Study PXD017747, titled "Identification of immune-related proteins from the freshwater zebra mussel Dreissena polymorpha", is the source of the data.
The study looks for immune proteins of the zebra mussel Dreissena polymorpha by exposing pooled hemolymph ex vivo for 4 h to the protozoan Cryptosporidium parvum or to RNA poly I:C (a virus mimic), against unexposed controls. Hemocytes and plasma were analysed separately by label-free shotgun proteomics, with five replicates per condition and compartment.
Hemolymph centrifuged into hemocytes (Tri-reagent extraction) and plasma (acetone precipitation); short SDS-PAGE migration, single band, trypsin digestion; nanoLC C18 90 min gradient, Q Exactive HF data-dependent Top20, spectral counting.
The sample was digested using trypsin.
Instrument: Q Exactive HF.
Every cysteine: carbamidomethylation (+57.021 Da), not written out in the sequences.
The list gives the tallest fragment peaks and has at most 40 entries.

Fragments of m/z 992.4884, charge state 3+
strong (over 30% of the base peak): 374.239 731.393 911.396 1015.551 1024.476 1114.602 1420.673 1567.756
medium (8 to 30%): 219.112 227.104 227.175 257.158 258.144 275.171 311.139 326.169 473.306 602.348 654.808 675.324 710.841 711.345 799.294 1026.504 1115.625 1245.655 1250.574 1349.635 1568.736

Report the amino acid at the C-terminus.
K, lysine.

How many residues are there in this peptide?
The peptide has 26 residues.

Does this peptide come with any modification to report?
The answer is no.

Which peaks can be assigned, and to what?
- 1015.551: y9+
- 1024.476: b9+
- 374.239: y3+
- 1420.673: b13+
- 911.396: b8+
- 731.393: y6+
- 1567.756: b14+
- 1114.602: y10+
- 275.171: y2+
- 711.345: b13++ M+1
- 675.324: b12++
- 1245.655: y11+
- 258.144: y2-NH3+
- 710.841: b13++
- 1349.635: b12+
- 311.139: FY internal
- 602.348: y5+
- 1250.574: b11+
- 257.158: y2-H2O+
- 227.104: PE internal
- 326.169: PEV internal
- 473.306: y4+
- 227.175: b2+
- 219.112: AF internal

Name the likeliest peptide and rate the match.
ILDGEMDHIPEVAFYMVGNIEEVVQK (99%)

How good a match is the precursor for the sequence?
The theoretical m/z is 992.4892, which gives an error of -0.8 ppm.

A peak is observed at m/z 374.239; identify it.
Peak at m/z 374.239, assigned y3+: the last 3 residues (VQK), charge 1+.

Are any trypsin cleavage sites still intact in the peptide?
No missed cleavages.

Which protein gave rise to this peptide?
ATP synthase subunit beta (DPMN_063231, A0A9D4HJY7), residues 489 to 514.